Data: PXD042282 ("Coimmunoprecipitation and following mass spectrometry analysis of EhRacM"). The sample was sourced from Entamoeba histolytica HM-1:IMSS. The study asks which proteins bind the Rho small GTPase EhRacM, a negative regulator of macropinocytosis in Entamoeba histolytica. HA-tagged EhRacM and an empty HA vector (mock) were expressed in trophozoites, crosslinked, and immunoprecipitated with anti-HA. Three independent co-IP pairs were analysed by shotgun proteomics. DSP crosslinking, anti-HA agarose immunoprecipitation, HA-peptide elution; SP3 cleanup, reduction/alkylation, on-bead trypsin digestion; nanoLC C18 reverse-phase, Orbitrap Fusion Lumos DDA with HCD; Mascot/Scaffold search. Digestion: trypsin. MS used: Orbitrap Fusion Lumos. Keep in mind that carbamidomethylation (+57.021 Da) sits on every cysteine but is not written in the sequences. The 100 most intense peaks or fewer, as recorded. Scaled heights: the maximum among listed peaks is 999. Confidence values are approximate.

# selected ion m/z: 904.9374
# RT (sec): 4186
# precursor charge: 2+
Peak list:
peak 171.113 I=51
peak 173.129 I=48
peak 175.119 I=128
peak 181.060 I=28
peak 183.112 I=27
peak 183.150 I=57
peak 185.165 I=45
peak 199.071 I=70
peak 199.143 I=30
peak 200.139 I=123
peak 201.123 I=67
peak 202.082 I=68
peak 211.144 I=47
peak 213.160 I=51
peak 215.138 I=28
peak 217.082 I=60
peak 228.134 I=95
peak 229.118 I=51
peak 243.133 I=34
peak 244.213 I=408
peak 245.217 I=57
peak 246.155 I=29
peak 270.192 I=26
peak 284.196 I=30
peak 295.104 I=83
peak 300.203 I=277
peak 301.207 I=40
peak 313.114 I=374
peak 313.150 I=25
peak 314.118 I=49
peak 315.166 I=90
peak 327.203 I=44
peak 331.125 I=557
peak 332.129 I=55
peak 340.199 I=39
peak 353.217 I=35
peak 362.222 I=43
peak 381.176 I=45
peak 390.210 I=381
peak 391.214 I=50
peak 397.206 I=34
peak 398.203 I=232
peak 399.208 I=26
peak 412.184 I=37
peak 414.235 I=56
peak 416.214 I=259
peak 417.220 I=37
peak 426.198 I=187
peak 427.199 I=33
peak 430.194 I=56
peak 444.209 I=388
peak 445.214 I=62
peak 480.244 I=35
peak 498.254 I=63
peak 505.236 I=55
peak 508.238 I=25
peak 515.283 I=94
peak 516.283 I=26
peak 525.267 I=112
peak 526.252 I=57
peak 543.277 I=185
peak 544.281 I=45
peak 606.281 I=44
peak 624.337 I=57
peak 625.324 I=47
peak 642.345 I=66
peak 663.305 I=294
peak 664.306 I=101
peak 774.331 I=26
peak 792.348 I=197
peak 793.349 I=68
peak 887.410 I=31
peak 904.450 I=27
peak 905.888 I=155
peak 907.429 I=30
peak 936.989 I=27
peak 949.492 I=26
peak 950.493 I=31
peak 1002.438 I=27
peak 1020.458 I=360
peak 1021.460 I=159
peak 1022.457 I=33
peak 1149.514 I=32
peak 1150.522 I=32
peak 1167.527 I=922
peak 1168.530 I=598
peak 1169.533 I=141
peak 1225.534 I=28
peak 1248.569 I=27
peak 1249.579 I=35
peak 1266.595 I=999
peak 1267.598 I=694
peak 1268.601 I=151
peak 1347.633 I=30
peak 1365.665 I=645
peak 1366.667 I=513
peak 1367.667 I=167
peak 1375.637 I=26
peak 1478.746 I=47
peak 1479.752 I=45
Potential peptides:
  ESNIVVFDLEGTDGSAR	very strong, 99%
Mods: none | Molecular formula: C76H121N21O30 | Calculated monoisotopic mass: 1807.8588 Da | Backbone bonds with an ion: 13 of 16 | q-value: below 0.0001 | Residues the ladder does not order: E1-S2, D8-L9, G14-S15
Peaks accounted for: y1 (175.12), int(IV-CO) (185.17), b2-H2O (199.07), int(VV) (199.14), int(NI-CO) (200.14), int(DL-CO) (201.12), int(SN) (202.08), int(IV) (213.16), int(LE-CO) (215.14), b2 (217.08), int(NI) (228.13), int(DL) (229.12), int(LE) (243.13), y2 (246.16), b3-H2O (313.11), b3-H2O iso1 (314.12), int(SNI) (315.17), int(NIV) (327.20), b3 (331.13), b3 iso1 (332.13), y4 (390.21), y4 iso1 (391.21), int(SNIV) (414.24), a4 (416.21), a4 iso1 (417.22), b4-H2O (426.20), b4-H2O iso1 (427.20), b4 (444.21), b4 iso1 (445.21), y5 (505.24), a5 (515.28), a5 iso1 (516.28), b5-H2O (525.27), b5-NH3 (526.25), b5 (543.28), b5 iso1 (544.28), y6 (606.28), b6-H2O (624.34), b6-NH3 (625.32), b6 (642.35), y7 (663.31), y7 iso1 (664.31), y8-H2O (774.33), y8 (792.35), y8 iso1 (793.35), b8-NH3 (887.41), y10-H2O (1002.44), y10 (1020.46), y10 iso1 (1021.46), y10 iso2 (1022.46), y11-H2O (1149.51), y11-H2O iso1 (1150.52), y11 (1167.53), y11 iso1 (1168.53), y11 iso2 (1169.53), y12-NH3 (1249.58), y12 (1266.60), y12 iso1 (1267.60), y12 iso2 (1268.60), y13 (1365.67), y13 iso1 (1366.67), y13 iso2 (1367.67), y14 (1478.75), y14 iso1 (1479.75)